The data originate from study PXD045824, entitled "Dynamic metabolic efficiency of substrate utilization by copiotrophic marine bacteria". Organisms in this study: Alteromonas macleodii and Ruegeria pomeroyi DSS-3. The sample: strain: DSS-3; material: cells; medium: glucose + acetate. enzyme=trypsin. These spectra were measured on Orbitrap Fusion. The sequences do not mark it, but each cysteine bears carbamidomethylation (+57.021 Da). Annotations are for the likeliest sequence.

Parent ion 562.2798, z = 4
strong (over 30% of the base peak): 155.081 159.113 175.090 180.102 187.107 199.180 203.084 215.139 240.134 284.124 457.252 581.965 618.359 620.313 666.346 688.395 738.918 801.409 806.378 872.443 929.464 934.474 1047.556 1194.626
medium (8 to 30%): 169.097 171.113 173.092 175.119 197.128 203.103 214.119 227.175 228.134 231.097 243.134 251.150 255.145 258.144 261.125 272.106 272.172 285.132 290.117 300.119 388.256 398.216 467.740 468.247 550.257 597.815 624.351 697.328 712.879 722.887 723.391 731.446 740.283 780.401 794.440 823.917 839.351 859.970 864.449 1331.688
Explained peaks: y1 (175.119), y2 (272.172), y4 (457.252), y5 (620.313), y7 (806.378), y8 (934.474), y8(2+) (467.740), y9 (1047.556), y10 (1194.626), y10(2+) (597.815), y11 (1331.688), y11(2+) (666.346), y12(2+) (722.887), y13(2+) (780.401), y14(2+) (823.917), y15(2+) (872.443), y15(3+) (581.965), y16(2+) (929.464), b2 (203.084), b3 (290.117), y2-NH3 (255.145), b3-H2O (272.106), a2 (175.090), int SV-CO (159.113), int SV-H2O (169.097), int SV (187.107), int VN (214.119), int ASV-H2O (240.134), int LH (251.150), int ASV (258.144), int HF (285.132), int PSD (300.119), int LHF (398.216), int PSDLH (550.257), int PSDLHF (697.328), y12(2+) M+1 (723.391)
Best match: MASVNPSDLHFIKGEYGQPR, probability 0.99
Chemical formula: C99H152N28O30S | Precursor error: -2.2 ppm | Cleavages seen: 16 of 19 | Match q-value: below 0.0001 | From protein: Oxidoreductase, zinc-binding dehydrogenase family (SPO1852, Q5LSB6) | Position in protein: 55-74 | Observed mass: 2245.090 Da | Residues whose order the peaks leave open: M1-A2, G14-E15, G17-Q18